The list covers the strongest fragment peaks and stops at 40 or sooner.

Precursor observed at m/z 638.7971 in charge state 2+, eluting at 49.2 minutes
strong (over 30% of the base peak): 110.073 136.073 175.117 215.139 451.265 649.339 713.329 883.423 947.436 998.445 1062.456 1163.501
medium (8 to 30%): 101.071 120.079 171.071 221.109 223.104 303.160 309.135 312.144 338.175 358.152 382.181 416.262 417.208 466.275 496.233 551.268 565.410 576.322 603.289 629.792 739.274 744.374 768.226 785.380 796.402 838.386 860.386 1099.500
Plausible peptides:
1. LTDSFM[Oxidation]DLYR (0.99)
Modifications: oxidation on M6; Molecular formula: C56H85N13O19S; Theoretical neutral mass: 1275.5805 Da; Precursor error: -0.7 ppm; Backbone bonds with an ion: 7 of 9
Peak labels: y8 = 1062.456, y7 = 947.436, b2 = 215.139, y3 = 451.265, y9 = 1163.501, y1 = 175.117, immonium Y = 136.073, y5 = 713.329, y9-CH4SO = 1099.500, immonium F = 120.079, y6 = 860.386, precursor-H2O 2+ = 629.792, y6-CH4SO = 796.402

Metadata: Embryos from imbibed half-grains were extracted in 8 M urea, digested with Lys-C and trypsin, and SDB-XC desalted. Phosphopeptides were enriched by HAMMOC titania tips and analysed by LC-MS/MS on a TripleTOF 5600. The proteins had been digested by trypsin. MS used: TripleTOF 5600.